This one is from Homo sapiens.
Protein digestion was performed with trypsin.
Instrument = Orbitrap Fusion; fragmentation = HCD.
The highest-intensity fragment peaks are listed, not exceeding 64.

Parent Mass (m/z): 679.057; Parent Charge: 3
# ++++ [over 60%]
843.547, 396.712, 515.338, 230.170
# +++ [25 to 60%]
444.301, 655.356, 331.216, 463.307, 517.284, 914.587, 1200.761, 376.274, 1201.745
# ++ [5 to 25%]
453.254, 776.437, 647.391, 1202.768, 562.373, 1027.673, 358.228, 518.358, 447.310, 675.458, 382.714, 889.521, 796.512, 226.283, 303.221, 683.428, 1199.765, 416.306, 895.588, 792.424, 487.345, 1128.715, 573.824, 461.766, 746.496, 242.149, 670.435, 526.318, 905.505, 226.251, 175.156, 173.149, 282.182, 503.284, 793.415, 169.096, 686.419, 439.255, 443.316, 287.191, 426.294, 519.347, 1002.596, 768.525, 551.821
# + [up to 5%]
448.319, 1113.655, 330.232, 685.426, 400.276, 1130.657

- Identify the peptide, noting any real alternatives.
  #1 [TMT6plex]-QPAEHLQLLEEAAK[TMT6plex], 99%

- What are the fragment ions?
  376.274 y1; 447.310 y2; 647.391 y4; 776.437 y5; 889.521 y6; 1002.596 y7; 1130.657 y8; 358.228 b1; 526.318 b3; 655.356 b4; 792.424 b5; 396.712 b5^2+; 905.505 b6; 453.254 b6^2+; 517.284 b7^2+; 573.824 b8^2+; 330.232 a1; 230.170 intact tag